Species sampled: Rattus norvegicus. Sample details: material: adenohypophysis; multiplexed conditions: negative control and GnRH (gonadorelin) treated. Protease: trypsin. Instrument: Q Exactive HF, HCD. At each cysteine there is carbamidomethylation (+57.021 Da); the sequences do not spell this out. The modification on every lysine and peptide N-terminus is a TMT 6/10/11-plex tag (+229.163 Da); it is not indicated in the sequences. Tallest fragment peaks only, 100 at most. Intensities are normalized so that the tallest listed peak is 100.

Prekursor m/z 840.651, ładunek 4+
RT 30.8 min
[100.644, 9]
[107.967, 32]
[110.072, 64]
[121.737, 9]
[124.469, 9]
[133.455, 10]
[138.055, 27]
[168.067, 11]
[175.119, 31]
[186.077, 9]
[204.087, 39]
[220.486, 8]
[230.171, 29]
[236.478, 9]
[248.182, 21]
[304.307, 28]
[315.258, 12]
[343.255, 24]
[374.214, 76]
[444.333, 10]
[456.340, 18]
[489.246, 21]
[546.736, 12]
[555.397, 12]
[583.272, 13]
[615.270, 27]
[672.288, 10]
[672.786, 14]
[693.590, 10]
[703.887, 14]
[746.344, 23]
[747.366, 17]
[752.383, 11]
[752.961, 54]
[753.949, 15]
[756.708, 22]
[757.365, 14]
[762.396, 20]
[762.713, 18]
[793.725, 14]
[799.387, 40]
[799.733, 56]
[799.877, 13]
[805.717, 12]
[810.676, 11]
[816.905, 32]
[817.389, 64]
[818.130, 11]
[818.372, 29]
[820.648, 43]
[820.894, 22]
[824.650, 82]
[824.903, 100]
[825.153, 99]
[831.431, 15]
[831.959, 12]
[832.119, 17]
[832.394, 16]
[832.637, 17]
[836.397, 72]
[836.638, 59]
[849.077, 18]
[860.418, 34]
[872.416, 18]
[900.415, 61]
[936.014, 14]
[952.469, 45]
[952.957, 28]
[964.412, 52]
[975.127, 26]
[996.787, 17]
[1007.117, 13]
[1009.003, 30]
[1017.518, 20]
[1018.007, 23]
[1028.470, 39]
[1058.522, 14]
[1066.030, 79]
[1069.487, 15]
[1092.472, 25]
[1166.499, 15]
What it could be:
1. LLVSMCQGNRDESPSINHQM[Oxidation]AQEDAQR (confidence 99%)
Modifications: oxidation on M20 | Explained intensity: 57% | Backbone bonds with an ion: 16 of 26 | Protein: Annexin (Anxa7, F7F6D1) | Protein positions: 331-357 | Taxon: Rattus norvegicus
Peak identities: imm. H (110.072) | y1 (175.119) | tag ion (230.171) | a1 (315.258) | b1 (343.255) | y3 (374.214) | b2 (456.340) | y4 (489.246) | y9(2+) (546.736) | b3 (555.397) | y10-64(2+) (583.272) | y10(2+) (615.270) | y11(2+) (672.288) | y11(2+) M+1 (672.786) | y6 (746.344) | b11(2+) (752.383) | b18(3+) (756.708) | b19(3+) (799.387) | b12(2+) (816.905) | y7 (817.389) | prec-64(4+) (824.650) | prec-64(4+) M+1 (824.903) | prec-64(4+) M+2 (825.153) | prec-17(4+) (836.397) | b13(2+) (860.418) | y8-64 (900.415) | b15(2+) (952.469) | y8 (964.412) | b16(2+) (1009.003) | y9-64 (1028.470) | b17(2+) (1066.030) | y9 (1092.472)